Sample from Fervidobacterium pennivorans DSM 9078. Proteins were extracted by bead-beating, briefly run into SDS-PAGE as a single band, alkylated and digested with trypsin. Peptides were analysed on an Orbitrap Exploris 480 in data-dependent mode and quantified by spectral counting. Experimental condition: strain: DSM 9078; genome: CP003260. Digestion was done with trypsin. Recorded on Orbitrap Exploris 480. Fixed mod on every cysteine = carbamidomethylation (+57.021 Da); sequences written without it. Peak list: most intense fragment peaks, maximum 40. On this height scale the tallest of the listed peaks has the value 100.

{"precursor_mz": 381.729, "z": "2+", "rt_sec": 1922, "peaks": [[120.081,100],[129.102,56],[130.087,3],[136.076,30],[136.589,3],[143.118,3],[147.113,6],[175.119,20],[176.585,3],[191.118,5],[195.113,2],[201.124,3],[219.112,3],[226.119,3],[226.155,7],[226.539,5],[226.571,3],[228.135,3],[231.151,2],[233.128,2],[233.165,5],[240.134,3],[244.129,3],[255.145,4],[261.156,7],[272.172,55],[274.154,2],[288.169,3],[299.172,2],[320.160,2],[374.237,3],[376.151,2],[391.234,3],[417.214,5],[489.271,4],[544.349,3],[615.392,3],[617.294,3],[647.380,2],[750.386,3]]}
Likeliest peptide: FAVQVAK
Match confidence: probable, 85%
Also possible: another sequence or form - unlikely, 15%
Modifications: none
Intensity explained: 49%
Cleavages seen: 3 of 6
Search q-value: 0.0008
Taxon: Fervidobacterium pennivorans
Assignments: 147.11: y1 | 544.35: y5 | 615.39: y6 | 219.11: b2 | 129.10: y1-18 | 130.09: y1-17 | 201.12: y2-17 | 191.12: a2 | 299.17: int AVQ | 120.08: imm. F